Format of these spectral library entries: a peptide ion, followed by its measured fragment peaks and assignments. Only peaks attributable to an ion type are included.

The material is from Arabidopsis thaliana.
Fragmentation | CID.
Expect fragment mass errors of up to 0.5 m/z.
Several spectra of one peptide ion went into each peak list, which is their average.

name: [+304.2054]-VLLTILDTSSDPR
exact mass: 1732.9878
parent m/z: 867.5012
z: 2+
#mass/charge	Abund	ion
272.11	0.40	y2+
404.25	0.11	b1+
630.44	0.09	b3+
662.21	0.12	y6+
777.47	0.05	y7+
844.60	0.12	b5+
845.58	0.05	b5+ 13C
1072.71	0.24	b7+
1073.53	0.11	b7+ 13C
1104.52	0.06	y10+
1105.55	0.04	y10+ 13C
1330.72	0.14	y12+
1331.70	0.08	y12+ 13C
1444.84	0.11	b11-H2O+
1445.91	0.07	b11-H2O+ 13C
1462.81	1.00	b11+
1463.84	0.65	b11+ 13C
ID confidence: high, 99%

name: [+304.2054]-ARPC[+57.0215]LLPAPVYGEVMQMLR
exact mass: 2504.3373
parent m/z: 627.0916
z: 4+
#mass/charge	Abund	ion
288.32	0.28	y2+
419.44	0.30	y3+
508.40	0.23	b6++
547.45	0.29	y4+
563.99	0.40	y9++
592.60	0.50	b8++
678.37	0.50	y5+
690.69	1.00	b10++
697.19	0.18	y12++
761.60	0.19	a4+
763.15	0.51	b11-H2O++
772.22	0.30	b11++
777.45	0.20	y6+
865.00	0.56	b13++
914.71	0.45	b14++
1109.91	0.29	b17++
ID confidence: high, 99%

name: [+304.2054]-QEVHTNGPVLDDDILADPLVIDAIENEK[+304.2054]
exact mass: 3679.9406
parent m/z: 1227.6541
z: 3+
#mass/charge	Abund	ion
451.24	0.04	y1+
661.49	0.03	b3+
694.46	0.04	y3+
798.30	0.03	b4+
805.48	0.09	b12++ or y4-H2O+
823.45	0.04	y4+
863.03	0.21	b13++
919.67	0.20	b14++
936.59	0.05	y5+
976.17	0.12	b15++
1007.60	0.06	y6+
1008.58	0.03	y6+ 13C
1011.72	0.24	b16++
1069.25	1.00	b17++
1122.58	0.10	y7+
1123.68	0.06	y7+ 13C
1174.36	0.11	b19++
1280.19	0.06	b21++
1338.00	0.10	b22++
1362.80	0.03	b10-NH3+
1373.20	0.04	b23++
1494.91	0.08	b11+
1495.82	0.03	b11+ 13C
1545.04	0.31	y11+
1545.92	0.21	y11+ 13C
1616.14	0.10	b27++ or y27-H2O++
1659.83	0.09	y12+
1660.89	0.05	y12+ 13C
1731.12	0.08	y13+
ID confidence: high, 99%